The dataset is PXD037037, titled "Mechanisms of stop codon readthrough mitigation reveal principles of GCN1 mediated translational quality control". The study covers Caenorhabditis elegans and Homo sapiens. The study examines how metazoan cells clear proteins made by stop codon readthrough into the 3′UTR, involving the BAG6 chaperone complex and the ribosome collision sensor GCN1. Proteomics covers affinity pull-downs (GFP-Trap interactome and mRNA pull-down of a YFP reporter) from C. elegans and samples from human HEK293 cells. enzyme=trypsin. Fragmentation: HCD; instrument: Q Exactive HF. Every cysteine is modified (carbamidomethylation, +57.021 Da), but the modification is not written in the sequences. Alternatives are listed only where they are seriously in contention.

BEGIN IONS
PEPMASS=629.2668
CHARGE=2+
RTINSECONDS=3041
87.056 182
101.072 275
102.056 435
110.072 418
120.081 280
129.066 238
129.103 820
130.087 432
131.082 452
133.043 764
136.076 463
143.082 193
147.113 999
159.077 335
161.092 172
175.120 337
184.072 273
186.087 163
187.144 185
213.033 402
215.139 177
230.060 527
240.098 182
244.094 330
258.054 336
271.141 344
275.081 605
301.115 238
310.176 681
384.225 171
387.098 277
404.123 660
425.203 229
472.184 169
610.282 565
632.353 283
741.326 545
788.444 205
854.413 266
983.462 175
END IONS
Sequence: CNELMGQDYK
Certainty: high
PTMs: only the fixed ones; Molecular formula: C51H80N14O19S2; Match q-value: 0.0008; Organism: Caenorhabditis elegans; Neutral mass: 1256.519 Da
Peak labels:
* 147.11 = y1
* 310.18 = y2
* 425.20 = y3
* 610.28 = y5
* 741.33 = y6
* 854.41 = y7
* 275.08 = b2
* 404.12 = b3
* 129.10 = y1-H2O
* 130.09 = y1-NH3
* 258.05 = b2-NH3
* 387.10 = b3-NH3
* 133.04 = a1
* 186.09 = internal-GQ
* 244.09 = internal-NE
* 301.12 = internal-GQD
* 87.06 = N immonium
* 101.07 = Q immonium
* 102.06 = E immonium
* 136.08 = Y immonium